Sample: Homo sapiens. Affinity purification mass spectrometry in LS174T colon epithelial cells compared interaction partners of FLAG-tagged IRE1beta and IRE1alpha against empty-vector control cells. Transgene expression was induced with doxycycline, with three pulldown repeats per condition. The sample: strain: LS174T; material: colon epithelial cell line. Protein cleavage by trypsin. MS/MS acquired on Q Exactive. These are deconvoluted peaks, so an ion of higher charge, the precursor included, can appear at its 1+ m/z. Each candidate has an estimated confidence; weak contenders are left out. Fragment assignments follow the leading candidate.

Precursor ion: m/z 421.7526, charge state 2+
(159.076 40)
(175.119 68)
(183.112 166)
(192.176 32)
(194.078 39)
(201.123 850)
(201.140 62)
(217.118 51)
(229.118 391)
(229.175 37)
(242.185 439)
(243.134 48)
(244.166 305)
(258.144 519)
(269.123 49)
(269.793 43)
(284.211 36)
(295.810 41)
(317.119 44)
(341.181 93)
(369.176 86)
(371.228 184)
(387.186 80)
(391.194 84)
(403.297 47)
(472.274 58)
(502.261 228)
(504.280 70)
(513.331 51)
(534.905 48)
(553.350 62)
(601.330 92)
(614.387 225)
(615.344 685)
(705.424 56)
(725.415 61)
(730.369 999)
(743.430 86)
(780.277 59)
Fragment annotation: 201.123 = a2, 229.118 = b2, 244.166 = y2, 258.144 = internal-TGV, 369.176 = b4-H2O, 371.228 = internal-TGVL, 387.186 = b4, 614.387 = y6, 725.415 = y7-H2O, 743.430 = y7
What it could be:
1) VETGVLKP | 99%
Bonds covered: 4 of 7 | Measured neutral mass: 841.491 Da